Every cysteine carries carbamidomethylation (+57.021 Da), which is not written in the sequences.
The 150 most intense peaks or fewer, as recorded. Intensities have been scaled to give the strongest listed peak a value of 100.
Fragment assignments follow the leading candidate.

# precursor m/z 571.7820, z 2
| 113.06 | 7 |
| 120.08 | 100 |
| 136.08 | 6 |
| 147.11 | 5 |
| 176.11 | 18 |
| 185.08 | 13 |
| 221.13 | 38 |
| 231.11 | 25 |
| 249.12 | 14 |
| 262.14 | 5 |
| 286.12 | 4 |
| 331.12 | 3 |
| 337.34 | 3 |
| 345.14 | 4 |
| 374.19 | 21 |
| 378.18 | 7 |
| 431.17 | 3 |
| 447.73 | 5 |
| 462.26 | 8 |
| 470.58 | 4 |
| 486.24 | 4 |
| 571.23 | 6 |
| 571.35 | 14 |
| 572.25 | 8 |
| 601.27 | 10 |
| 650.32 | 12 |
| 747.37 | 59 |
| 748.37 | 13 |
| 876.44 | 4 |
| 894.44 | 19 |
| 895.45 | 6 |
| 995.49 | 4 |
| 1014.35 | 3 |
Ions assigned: 147.11 [y1 +K]; 262.14 [y2 +D]; 462.26 [y4 +SL]; 650.32 [y6 +GM]; 747.37 [y7 +P]; 374.19 [y7^2]; 894.44 [y8 +F]; 447.73 [y8^2]; 995.49 [y9 +T]; 249.12 [b2 +FT]; 876.44 [y8-H2O]; 231.11 [b2-H2O]; 378.18 [b3-H2O]; 221.13 [a2]; 286.12 [internal-PGM]; 486.24 [internal-PGMSL]; 601.27 [internal-PGMSLD]; 120.08 [imm(F)]; 748.37 [y7 13C]
Assignment: FTFPGMSLDK, 99%
Mods: none
Chemical formula: C53H79N11O15S
Error: +1.5 ppm
Matched intensity: 79%
Backbone bonds with an ion: 7 of 9
Measured neutral mass: 1141.549 Da
Order taken from the database: G5-M6, S7-L8

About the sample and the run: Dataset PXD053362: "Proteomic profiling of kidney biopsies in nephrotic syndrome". The biological source of the sample is Homo sapiens. Kidney biopsies from children and adults with idiopathic nephrotic syndrome, classified as minimal change disease or focal segmental glomerulosclerosis across three age groups, were laser-microdissected into glomeruli and tubulointerstitium and analysed by label-free proteomics. The aim was to find proteomic patterns related to histological pattern and age. Cleaved with trypsin. Spectra were recorded on Orbitrap Exploris 480 using HCD fragmentation.